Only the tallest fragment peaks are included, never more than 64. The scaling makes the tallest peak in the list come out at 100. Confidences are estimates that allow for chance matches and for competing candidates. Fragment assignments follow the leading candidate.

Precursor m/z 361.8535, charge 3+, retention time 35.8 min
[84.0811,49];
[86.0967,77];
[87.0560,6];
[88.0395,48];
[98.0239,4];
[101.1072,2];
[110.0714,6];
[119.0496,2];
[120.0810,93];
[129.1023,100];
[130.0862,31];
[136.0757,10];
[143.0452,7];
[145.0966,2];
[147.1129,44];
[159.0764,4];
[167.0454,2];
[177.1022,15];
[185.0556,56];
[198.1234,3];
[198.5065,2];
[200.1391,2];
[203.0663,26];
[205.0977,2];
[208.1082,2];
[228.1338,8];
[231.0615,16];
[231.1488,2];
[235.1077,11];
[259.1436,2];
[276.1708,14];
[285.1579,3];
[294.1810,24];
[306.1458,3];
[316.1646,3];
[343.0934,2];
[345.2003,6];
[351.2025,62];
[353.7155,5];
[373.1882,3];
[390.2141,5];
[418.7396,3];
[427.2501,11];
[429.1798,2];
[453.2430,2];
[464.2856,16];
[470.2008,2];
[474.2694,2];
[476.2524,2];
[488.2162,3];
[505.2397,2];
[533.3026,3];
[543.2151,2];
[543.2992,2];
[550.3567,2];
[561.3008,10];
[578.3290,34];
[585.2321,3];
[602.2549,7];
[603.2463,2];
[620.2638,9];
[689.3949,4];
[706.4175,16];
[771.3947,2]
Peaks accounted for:
| m/z | ion |
|---|---|
| 147.11 | y1 |
| 294.18 | y2 |
| 351.20 | y3 |
| 464.29 | y4 |
| 578.33 | y5 |
| 706.42 | y6 |
| 353.72 | y6 2+ |
| 427.25 | y7 2+ |
| 231.06 | b2 |
| 620.26 | b5 |
| 129.10 | y1-H2O |
| 130.09 | y1-NH3 |
| 276.17 | y2-H2O |
| 561.30 | y5-NH3 |
| 689.39 | y6-NH3 |
| 345.20 | y6-NH3 2+ |
| 418.74 | y7-NH3 2+ |
| 476.25 | y8-NH3 2+ |
| 488.22 | b4-H2O |
| 602.25 | b5-H2O |
| 603.25 | b5-NH3 |
| 88.04 | a1 |
| 203.07 | a2 |
| 177.10 | int GF-CO |
| 200.14 | int NL-CO |
| 205.10 | int GF |
| 228.13 | int NL |
| 285.16 | int NLG |
| 390.21 | int FKN |
| 505.24 | int DFKN |
| 84.08 | immonium K-NH3 |
| 86.10 | immonium L/I |
| 87.06 | immonium N |
| 101.11 | immonium K |
| 120.08 | immonium F |
Candidate: DDFKNLGFK, probability 0.99
Modifications: none
Monoisotopic mass: 1082.5397 Da
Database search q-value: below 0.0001
Source protein: Cytochrome c oxidase assembly protein COX19 (SMACR_08469, A0A8S8ZM91)
Protein positions: 39-47
Protein's organism: Sordaria macrospora

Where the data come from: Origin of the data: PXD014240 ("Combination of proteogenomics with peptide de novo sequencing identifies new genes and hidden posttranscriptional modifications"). Source species: Sordaria macrospora. Experimental condition: strain: R19027 (wild type); genotype: wild type; genome: PRJNA391581; material: mycelium; time: 7 days; medium: BMM liquid medium; method: trypsin digestion, pH 8. The proteins were cleaved with trypsin.